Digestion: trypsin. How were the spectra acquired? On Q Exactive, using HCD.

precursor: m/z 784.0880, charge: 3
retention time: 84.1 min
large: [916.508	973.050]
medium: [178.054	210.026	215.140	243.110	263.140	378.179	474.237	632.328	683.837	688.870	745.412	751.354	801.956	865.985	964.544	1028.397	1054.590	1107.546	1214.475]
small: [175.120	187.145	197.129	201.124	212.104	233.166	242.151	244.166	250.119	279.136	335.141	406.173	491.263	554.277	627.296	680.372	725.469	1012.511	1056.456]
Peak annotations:
- 175.120: y1 +R
- 680.372: y6
- 1107.546: y11
- 554.277: y11^2+
- 632.328: y12^2+ +R
- 688.870: y13^2+ +L
- 745.412: y14^2+ +L
- 801.956: y15^2+ +I
- 865.985: y16^2+ +Q
- 916.508: y17^2+ +T
- 973.050: y18^2+ +L
- 1054.590: y19^2+ +Y
- 243.110: b3 +GAN
- 406.173: b4 +Y
- 964.544: y18-NH3^2+
- 378.179: a4
- 187.145: internal-LT-CO
- 197.129: internal-LT-H2O
- 215.140: internal-LT
- 242.151: internal-QI
Peptide call: GANYLTQILLRPGASDLTGSFR
Certainty: 0.90
PTMs: none
Molecular formula: C104H168N30O32
Calculated monoisotopic mass: 2349.2441 Da
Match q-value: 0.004
Residues the ladder does not order: G1-N3, P12-D16, L17-F21